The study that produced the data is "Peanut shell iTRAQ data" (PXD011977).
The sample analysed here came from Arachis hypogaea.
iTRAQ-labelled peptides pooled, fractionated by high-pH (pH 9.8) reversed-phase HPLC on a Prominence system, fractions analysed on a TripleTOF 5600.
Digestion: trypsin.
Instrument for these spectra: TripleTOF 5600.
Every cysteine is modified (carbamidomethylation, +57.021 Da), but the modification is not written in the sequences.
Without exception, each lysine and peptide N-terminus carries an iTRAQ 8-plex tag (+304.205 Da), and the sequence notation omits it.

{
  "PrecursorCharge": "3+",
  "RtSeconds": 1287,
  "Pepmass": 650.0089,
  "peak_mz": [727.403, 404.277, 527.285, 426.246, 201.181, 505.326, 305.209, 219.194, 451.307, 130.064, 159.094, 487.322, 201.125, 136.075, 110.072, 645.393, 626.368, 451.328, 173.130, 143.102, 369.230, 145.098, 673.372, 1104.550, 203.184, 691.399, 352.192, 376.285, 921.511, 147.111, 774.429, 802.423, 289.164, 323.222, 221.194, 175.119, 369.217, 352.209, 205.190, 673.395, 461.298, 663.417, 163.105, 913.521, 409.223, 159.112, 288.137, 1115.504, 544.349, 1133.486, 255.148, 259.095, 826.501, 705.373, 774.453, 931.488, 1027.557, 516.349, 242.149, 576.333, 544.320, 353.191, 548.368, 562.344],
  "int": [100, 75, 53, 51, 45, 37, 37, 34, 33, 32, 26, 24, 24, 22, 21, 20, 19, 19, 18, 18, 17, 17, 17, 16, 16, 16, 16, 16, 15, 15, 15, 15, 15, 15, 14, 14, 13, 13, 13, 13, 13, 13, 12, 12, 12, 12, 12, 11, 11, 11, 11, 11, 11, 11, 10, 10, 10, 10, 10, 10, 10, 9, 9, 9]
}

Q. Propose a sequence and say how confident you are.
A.
1. VTWTENSVTVTGPPR: confident, 99%

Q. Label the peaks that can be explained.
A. W immonium (159.094); internal VT-CO (173.130); y1 (175.119); internal VT (201.125); y2-NH3 (255.148); internal TW (288.137); y3-NH3 (352.192); y3 (369.230); a1 (376.285); b1 (404.277); y4-NH3 (409.223); y4 (426.246); b2-H2O (487.322); b2 (505.326); y5 (527.285); y6 (626.368); a3 (663.417); b3-H2O (673.395); b3 (691.399); y7 (727.403); b4-H2O (774.453); y9 (913.521); b5 (921.511); y10 (1027.557); b7-H2O (1104.550)

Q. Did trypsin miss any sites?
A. No.

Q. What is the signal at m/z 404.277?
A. m/z 404.277 = b1; the first residue (V), charge 1+.

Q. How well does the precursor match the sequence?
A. m/z calculated: 650.0196. Resulting error: -16.4 ppm.

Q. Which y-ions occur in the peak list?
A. y1, y3, y4, y5, y6, y7, y9 and y10.